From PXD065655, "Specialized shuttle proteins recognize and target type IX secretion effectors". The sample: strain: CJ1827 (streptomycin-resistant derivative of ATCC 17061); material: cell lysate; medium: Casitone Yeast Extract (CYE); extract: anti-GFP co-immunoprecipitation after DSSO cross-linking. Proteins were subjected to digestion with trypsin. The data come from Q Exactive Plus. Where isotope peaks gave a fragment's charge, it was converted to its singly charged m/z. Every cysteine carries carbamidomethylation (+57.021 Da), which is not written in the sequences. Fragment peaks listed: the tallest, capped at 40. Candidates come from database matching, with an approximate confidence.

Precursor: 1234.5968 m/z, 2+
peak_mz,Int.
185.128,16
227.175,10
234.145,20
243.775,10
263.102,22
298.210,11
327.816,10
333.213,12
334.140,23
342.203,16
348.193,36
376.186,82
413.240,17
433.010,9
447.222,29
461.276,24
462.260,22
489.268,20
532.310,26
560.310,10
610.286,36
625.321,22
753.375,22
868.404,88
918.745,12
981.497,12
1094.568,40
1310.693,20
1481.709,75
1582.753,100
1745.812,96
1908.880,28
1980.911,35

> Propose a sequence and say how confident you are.
  FDIIAYYTGDSQLIDQYEVSK	0.99

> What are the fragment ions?
ion	m/z
int IA	185.13
int II	227.18
y2	234.15
b2	263.10
int IIA	298.21
y3	333.21
int DII	342.20
a3	348.19
b3	376.19
int DIIA	413.24
a4	461.28
y4	462.26
b4	489.27
a5	532.31
b5	560.31
y5	625.32
y6	753.38
y7	868.40
y8	981.50
y9	1094.57
y13	1481.71
y14	1582.75
y15	1745.81
y16	1908.88

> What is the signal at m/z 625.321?
m/z 625.321 is assigned as y5, that is, the last 5 residues (YEVSK), charge 1+.